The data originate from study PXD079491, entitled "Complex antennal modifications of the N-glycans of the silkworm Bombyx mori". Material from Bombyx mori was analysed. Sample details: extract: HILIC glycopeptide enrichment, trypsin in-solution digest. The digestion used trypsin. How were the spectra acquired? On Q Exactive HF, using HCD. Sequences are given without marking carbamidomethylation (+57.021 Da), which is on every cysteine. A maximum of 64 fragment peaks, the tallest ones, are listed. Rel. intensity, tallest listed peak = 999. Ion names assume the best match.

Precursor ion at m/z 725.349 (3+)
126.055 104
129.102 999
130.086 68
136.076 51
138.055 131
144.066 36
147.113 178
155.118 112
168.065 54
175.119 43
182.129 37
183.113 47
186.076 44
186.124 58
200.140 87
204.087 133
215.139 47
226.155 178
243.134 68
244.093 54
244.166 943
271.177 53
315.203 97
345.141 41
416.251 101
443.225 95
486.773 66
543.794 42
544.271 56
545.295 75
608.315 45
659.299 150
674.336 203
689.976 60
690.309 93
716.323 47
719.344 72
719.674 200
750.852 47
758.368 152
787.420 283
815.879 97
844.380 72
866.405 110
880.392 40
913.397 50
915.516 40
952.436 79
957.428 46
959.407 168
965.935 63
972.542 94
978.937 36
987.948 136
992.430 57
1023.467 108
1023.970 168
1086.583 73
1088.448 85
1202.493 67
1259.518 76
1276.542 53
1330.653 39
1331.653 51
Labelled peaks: 147.11 is y1; 244.17 is y2; 315.20 is y3; 416.25 is y4; 545.30 is y5; 674.34 is y6; 787.42 is y7; 915.52 is y8; 972.54 is y9; 486.77 is y9 2+; 1086.58 is y10; 543.79 is y10 2+; 608.32 is y11 2+; 1330.65 is y12; 758.37 is y14 2+; 815.88 is y15 2+; 866.41 is y16 2+; 952.44 is y18 2+; 987.95 is y19 2+; 1023.47 is y20 2+; 200.14 is b2; 271.18 is b3; 443.23 is b5; 544.27 is b6; 659.30 is b7; 716.32 is b8; 844.38 is b9; 959.41 is b10; 1088.45 is b11; 1202.49 is b12; 1259.52 is b13; 750.85 is b15 2+; 965.94 is b19 2+; 129.10 is y1-H2O; 130.09 is y1-NH3; 226.16 is y2-H2O; 978.94 is y19-H2O 2+; 182.13 is b2-H2O; 183.11 is b2-NH3; 957.43 is b19-NH3 2+; 719.34 is precursor-H2O 3+; 719.67 is precursor-NH3 3+; 186.12 is GK internal; 215.14 is IE-CO internal; 243.13 is IE internal; 244.09 is QD internal; 345.14 is AGDT internal; 1023.97 is y20 2+ iso1; 1331.65 is y12 iso1
Likeliest peptide: KAAGDTN(+0.98)GQDENGKIEETAPK (confident)
Modified residues: deamidation on N7; Molecular formula: C88H144N26O38; Calculated monoisotopic mass: 2173.0135 Da; Bonds covered: 19 of 20; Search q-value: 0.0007; Protein match: DNA-(apurinic or apyrimidinic site) endonuclease (101739740, A0A8R1WKP2); Location: 60-80; Taxon: Bombyx mori; Order not fixed by the main ion series: G4-D5